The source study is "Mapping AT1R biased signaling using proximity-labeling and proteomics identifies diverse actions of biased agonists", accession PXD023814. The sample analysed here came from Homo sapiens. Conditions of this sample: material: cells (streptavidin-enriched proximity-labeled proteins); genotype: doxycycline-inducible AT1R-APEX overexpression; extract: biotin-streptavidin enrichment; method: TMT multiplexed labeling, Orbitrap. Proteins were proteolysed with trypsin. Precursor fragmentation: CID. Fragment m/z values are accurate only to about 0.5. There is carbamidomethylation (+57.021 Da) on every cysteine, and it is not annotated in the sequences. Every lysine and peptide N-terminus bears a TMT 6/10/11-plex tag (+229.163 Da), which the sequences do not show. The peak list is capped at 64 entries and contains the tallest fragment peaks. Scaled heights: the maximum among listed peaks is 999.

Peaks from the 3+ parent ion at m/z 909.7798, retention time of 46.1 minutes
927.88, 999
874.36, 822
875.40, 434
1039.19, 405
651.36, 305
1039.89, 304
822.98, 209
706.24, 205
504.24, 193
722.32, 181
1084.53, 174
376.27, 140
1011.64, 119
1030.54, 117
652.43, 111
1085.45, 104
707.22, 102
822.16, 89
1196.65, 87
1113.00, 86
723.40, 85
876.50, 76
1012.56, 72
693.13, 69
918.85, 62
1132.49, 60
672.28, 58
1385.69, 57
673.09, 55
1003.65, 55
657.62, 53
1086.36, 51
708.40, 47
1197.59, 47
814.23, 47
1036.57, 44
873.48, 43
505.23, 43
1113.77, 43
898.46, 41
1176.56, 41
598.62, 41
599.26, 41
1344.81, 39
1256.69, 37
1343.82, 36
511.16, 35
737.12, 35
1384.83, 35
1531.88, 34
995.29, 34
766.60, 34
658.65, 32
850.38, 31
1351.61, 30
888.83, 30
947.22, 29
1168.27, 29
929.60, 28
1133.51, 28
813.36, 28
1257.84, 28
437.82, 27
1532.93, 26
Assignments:
376.27 → y1+
504.24 → y2+
651.36 → y3+
722.32 → y4+
850.38 → y5+
1036.57 → y7+
1196.65 → y8+
672.28 → y9++
822.16 → y13++
927.88 → y15++
1011.64 → y17++
706.24 → b4+
874.36 → b6+
1084.53 → b8+
1256.69 → b10+
1039.19 → b18++
1176.56 → b20++
813.36 → y13-H2O++
505.23 → y2+ 13C
652.43 → y3+ 13C
707.22 → b4+ 13C
723.40 → y4+ 13C
875.40 → b6+ 13C
1085.45 → b8+ 13C
1197.59 → y8+ 13C
1257.84 → b10+ 13C
Possible identities:
1. TCTNPAPLN(deam)GGAFCEGQAFQK: good, 90%
Bonds covered: 12 of 20 | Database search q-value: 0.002 | Protein: Netrin receptor UNC5B (UNC5B, Q8IZJ1) | Residues: 272-292 | Species: Homo sapiens | Neutral mass: 2726.318 Da